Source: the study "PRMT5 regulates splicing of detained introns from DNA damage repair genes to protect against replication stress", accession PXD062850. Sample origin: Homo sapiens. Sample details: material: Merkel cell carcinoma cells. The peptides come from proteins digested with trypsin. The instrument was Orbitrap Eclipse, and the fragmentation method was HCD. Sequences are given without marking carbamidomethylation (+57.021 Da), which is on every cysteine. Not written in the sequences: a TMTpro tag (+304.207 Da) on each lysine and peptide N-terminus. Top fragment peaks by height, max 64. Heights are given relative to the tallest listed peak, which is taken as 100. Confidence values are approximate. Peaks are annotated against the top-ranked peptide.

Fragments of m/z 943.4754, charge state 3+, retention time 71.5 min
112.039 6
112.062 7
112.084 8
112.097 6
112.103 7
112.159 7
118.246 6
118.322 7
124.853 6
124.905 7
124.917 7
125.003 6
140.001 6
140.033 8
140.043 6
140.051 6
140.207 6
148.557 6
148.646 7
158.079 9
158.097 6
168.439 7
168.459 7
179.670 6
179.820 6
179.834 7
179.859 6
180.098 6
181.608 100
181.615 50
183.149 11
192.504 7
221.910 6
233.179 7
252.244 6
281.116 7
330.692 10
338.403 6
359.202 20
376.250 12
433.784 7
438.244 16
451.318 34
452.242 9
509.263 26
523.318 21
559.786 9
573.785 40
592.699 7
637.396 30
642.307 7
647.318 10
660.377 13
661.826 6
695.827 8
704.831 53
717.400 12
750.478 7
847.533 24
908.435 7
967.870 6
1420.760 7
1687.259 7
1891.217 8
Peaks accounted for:
ion	m/z
b9++	704.831
b7++	573.785
y1+	451.318
y2+	637.396
b6++	509.263
y4+	847.533
b2+	523.318
b4++	359.202
b3+	660.377
b4+	717.400
b1+	376.250
b3++	330.692
b8++	647.318
b5++	452.242
b9-H2O++	695.827
y9+	1420.760
y3+	750.478
Peptide call: AFHGWNEFDISEDEPLWK 0.99
Chemical formula: C120[13C]14H188N26[15N]4O37
Monoisotopic mass: 2827.4103 Da
Cleavages seen: 13 of 17
Source protein: Calcium-transporting ATPase type 2C member 1 (ATP2C1, P98194)
Position in protein: 56-73
Precursor neutral mass: 2827.404 Da
Residues whose order the peaks leave open: I10-E14